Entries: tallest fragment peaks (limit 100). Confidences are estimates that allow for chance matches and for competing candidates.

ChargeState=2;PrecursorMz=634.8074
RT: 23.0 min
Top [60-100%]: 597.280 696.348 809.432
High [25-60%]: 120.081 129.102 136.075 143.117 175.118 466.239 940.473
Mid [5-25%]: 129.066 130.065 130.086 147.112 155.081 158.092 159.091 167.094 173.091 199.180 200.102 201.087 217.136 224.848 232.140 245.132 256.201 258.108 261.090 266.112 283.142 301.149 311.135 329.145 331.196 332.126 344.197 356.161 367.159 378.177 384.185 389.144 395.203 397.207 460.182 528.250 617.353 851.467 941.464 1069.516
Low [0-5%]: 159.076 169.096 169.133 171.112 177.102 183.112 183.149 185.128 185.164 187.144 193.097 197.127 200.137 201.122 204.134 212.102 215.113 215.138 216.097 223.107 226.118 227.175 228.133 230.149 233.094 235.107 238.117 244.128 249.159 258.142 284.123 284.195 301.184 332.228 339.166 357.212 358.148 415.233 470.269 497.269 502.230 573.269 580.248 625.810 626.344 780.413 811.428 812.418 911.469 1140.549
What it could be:
  AGAEMLVMAYGR, probability 0.99
Elemental formula: C54H89N15O16S2; Precursor error: -4.0 ppm; Explained intensity: 59%; Cleavages seen: 10 of 11; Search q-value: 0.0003; Observed mass: 1267.600 Da; Residues whose order the peaks leave open: A1-G2
Interpreted peaks: 175.118 = y1; 232.140 = y2; 395.203 = y3; 466.239 = y4; 597.280 = y5; 696.348 = y6; 809.432 = y7; 940.473 = y8; 1069.516 = y9; 1140.549 = y10; 129.066 = b2; 200.102 = b3; 329.145 = b4; 460.182 = b5; 573.269 = b6; 158.092 = y1-NH3; 215.113 = y2-NH3; 378.177 = y3-NH3; 580.248 = y5-NH3; 311.135 = b4-H2O; 301.149 = a4; 173.091 = internal-AE-CO; 201.087 = internal-AE; 217.136 = internal-ML-CO; 233.094 = internal-EM-CO; 235.107 = internal-AY; 245.132 = internal-ML; 258.108 = internal-GAE; 261.090 = internal-EM; 332.126 = internal-AEM; 344.197 = internal-MLV; 136.075 = immonium Y

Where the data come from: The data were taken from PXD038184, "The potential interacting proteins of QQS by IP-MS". Sampled organism(s): Arabidopsis thaliana. The study looks for proteins that interact with QQS during Arabidopsis pollen development. Anther proteins from wild type and from plants overexpressing tagged QQS (35S:QQS-Flag or 35S:QQS-GFP) at flower stages 12-15 were immunoprecipitated with anti-Flag or GFP-Trap beads and analysed by mass spectrometry. Sample conditions: material: anthers; time: flower stage 12-15; extract: immunoprecipitate. Enzyme used for proteolysis: trypsin. Spectra were recorded on LTQ using HCD fragmentation.